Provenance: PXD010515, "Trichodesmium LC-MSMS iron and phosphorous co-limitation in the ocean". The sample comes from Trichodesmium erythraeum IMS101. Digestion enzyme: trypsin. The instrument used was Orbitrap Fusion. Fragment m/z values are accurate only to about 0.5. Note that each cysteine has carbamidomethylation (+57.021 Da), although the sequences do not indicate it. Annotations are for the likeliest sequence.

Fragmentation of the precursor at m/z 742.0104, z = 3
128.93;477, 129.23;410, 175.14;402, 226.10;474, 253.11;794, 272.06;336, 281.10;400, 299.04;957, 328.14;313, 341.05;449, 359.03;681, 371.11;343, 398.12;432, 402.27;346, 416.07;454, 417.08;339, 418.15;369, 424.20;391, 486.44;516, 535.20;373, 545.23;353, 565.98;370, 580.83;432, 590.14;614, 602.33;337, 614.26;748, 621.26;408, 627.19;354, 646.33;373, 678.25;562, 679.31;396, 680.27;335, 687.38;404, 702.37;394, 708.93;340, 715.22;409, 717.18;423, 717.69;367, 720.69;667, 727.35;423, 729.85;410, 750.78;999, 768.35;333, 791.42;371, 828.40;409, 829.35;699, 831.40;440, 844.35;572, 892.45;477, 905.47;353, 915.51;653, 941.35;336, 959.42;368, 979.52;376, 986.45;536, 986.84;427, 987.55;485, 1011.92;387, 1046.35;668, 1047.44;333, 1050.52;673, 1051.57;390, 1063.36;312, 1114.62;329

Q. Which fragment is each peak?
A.
y1	175.14
y3	402.27
y5	678.25
y6	791.42
y7	892.45
y8	979.52
y9	1050.52
y10²⁺	590.14
y17²⁺	986.45
b2	253.11
b4	545.23
b6	715.22
b7	844.35
b9	1046.35
b3 or b11³⁺	416.07
b9 13C	1047.44
y9 13C	1051.57

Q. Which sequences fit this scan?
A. HDYEGIESDKASTLM[Oxidation]ENLR (confident, 99%)